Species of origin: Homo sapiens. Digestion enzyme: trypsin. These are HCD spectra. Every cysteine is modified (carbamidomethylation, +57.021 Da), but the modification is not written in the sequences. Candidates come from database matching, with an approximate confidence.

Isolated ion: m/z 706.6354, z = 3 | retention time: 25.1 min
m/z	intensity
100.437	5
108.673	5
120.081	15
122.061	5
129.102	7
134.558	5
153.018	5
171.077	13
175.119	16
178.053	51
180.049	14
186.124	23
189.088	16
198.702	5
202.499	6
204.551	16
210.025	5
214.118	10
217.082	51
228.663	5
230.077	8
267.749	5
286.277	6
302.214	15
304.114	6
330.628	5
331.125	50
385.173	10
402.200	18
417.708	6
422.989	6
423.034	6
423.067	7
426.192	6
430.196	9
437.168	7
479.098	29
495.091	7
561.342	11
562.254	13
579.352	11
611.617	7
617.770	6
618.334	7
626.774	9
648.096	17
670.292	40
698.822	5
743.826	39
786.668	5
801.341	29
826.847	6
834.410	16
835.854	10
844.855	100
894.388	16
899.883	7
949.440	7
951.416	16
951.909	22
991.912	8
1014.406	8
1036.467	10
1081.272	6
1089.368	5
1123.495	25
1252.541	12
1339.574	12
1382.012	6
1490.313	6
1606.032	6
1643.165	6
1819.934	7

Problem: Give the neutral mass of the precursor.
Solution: That works out to 2116.884 Da: (m/z − 1.00728) × 3.

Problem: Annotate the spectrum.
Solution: y1 +R at 175.119; y5 at 618.334; y7 +SE at 834.410; y7++ at 417.708; y8 +D at 949.440; y9 +S at 1036.467; y10 +S at 1123.495; y10++ at 562.254; y11 +E at 1252.541; y11++ at 626.774; y12 +S at 1339.574; y12++ at 670.292; y13++ +F at 743.826; y14++ +D at 801.341; y15++ +S at 844.855; y16++ +V at 894.388; y17++ +N at 951.416; b2 +TD at 217.082; b3 +N at 331.125; b4 +V at 430.196; y11-H2O++ at 617.770; y15-H2O++ at 835.854; a2 at 189.088; a4 at 402.200; int. NV-CO at 186.124; int. NV at 214.118; int. DN at 230.077; int. SES at 304.114; int. SDFS at 437.168; Imm-F at 120.081; y17++ M+1 at 951.909

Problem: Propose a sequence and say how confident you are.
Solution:
#1 TDNVSDFSESSDSENSNKR | 99%

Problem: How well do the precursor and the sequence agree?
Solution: The m/z should be 706.6333 in theory, so the error is +3.0 ppm.